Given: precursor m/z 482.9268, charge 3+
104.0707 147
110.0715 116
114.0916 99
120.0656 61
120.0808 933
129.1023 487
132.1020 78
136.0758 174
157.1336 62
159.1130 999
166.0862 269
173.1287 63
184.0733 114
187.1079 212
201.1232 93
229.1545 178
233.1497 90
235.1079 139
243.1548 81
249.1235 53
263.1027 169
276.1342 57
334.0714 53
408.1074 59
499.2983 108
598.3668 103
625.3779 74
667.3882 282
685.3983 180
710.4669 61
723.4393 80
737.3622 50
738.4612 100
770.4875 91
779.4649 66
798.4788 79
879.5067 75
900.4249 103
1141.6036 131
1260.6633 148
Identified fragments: 120.0656 y_1 | 233.1497 y_2 | 723.4393 y_6 | 1260.6633 y_10 | 187.1079 b_2 | 159.1130 a_2 | 235.1079 internal AY | 263.1027 internal FD | 276.1342 internal FQ | 120.0808 imm(F) | 136.0758 imm(Y)
Putative IDs: {"SVFDFQKAYKLT": "very likely"}
Modifications: none
Chemical formula: C69H103N15O19
Calculated mass: 1445.7555 Da
Error: +2.1 ppm
Share of listed intensity explained: 47%
Cleavages seen: 4 of 11
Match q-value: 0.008
Protein: Deoxyribonuclease gamma (DNASE1L3, Q13609)
Residues: 253-264
Taxon: Homo sapiens
Precursor neutral mass: 1445.759 Da
Residues whose order the peaks leave open: S1-V2, F3-Q6, K7-K10

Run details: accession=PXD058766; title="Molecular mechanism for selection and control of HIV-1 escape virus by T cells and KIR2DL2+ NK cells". Species in the dataset: Homo sapiens and Human immunodeficiency virus 1. Sample details: strain: CD4.221-C*12:02; material: B lymphoblastoid cells; treatment: HIV-1 NL4-3 PolV472A infection; genotype: virus Pol V472A mutant; time: 3 days post infection; extract: HLA class I peptides (W6/32 immunoprecipitation); fraction: odd fraction pool. Peptides analyzed as is, no protease digest. The measurements were made on Q Exactive HF.